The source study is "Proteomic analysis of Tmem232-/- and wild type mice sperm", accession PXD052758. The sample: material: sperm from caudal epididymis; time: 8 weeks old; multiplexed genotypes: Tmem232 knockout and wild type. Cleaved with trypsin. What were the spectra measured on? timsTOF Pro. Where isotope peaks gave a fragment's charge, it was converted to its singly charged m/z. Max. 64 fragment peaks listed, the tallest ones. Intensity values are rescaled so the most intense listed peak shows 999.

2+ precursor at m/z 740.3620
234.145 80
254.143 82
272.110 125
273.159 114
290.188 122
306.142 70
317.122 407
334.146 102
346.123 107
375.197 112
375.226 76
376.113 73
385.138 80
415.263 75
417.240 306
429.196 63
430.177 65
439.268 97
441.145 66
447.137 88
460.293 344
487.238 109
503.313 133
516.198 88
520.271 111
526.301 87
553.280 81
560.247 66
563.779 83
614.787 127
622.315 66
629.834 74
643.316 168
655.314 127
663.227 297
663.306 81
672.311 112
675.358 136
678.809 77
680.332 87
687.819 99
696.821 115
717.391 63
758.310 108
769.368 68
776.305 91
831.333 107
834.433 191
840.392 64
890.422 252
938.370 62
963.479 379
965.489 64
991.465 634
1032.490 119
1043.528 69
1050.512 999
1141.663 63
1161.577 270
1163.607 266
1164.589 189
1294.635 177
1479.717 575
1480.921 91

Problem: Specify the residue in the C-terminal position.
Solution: That is lysine (K).

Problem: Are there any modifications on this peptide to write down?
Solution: No.

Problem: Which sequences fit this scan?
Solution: ANMLSEAMEDLKK (secure, 99%)

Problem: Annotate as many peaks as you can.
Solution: 503.313 [y4]; 834.433 [y7 +AME]; 963.479 [y8 +E]; 1050.512 [y9 +S]; 1163.607 [y10 +L]; 1294.635 [y11 +M]; 317.122 [b3 +ANM]; 1032.490 [y9-H2O]; 831.333 [b8-NH3]; 1479.717 [prec]

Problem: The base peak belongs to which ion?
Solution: The ion y9 accounts for m/z 1050.512: the last 9 residues (SEAMEDLKK), charge 1+.